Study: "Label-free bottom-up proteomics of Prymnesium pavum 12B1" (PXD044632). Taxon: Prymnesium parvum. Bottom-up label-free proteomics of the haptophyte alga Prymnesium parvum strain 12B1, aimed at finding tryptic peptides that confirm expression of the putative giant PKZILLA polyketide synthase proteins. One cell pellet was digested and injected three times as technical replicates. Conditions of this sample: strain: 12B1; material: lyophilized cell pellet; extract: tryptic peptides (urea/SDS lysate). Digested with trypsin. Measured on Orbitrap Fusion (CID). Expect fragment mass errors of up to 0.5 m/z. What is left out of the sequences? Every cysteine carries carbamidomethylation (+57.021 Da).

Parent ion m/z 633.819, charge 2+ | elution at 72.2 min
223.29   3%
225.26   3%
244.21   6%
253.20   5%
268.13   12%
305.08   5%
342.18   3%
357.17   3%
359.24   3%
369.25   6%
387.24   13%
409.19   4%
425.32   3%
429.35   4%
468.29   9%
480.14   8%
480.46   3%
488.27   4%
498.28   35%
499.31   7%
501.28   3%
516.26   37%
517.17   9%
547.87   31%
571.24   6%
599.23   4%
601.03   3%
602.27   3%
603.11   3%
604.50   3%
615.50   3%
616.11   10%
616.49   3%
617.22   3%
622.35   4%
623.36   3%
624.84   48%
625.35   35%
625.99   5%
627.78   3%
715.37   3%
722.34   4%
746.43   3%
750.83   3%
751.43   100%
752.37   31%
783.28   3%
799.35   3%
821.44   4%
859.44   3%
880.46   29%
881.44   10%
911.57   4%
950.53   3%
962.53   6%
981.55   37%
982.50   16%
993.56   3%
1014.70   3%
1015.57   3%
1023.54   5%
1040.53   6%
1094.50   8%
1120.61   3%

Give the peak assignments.
305.08 y(3) +GTK
468.29 y(4) +Y
751.43 y(6) +PW
880.46 y(7) +E
981.55 y(8) +T
1094.50 y(9) +L
547.87 y(9)++
387.24 b(4)
516.26 b(5) +E
799.35 b(7) +PW
962.53 b(8) +Y
1120.61 b(10) +GT
268.13 b(3)-H2O
369.25 b(4)-H2O
498.28 b(5)-H2O
359.24 a(4)
488.27 a(5)
624.84 precursor-H2O++
499.31 b(5)-H2O 13C
517.17 b(5) 13C
752.37 y(6) 13C
881.44 y(7) 13C
982.50 y(8) 13C

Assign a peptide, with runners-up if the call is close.
ATLTEPWYGTK, 99%

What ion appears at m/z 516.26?
The annotation at m/z 516.26 is b(5), which stands for the first 5 residues (ATLTE), charge 1+.

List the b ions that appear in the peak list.
b4, b5, b7, b8 and b10.

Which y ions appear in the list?
y3, y4, y6, y7, y8 and y9.